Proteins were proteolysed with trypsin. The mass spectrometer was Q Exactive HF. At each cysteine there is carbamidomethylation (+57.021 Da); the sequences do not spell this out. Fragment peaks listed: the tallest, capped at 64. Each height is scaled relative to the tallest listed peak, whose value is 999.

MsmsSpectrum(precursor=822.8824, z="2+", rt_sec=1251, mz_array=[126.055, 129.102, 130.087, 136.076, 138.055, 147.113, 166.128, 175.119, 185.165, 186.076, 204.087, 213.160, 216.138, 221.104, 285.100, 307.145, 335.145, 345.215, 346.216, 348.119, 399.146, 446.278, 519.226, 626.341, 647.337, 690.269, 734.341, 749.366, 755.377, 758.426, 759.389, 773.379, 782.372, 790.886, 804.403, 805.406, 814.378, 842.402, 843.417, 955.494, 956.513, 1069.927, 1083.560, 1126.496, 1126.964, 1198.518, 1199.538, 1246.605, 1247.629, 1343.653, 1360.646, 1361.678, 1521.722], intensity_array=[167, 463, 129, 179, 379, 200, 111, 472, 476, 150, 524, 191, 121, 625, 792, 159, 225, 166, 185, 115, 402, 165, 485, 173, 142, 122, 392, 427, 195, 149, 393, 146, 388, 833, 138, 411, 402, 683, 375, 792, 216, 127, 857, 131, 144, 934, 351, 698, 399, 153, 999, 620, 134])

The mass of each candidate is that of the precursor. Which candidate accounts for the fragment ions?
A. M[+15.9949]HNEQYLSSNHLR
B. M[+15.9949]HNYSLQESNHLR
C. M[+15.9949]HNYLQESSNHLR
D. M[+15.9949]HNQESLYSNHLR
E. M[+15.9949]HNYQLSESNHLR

It's E: M[+15.9949]HNYQLSESNHLR.

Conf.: confident
Interpreted peaks: 1360.646 (y11), 1083.560 (y9), 790.886 (precursor-CH4SO 2+), 285.100 (b2), 955.494 (y8), 1246.605 (y10), 842.402 (y7), 221.104 (b2-CH4SO), 175.119 (y1), 749.366 (y12 2+), 399.146 (b3), 814.378 (precursor-NH3 2+), 335.145 (b3-CH4SO), 755.377 (y6), 136.076 (immonium Y), 626.341 (y5), 1343.653 (y11-NH3), 690.269 (b5)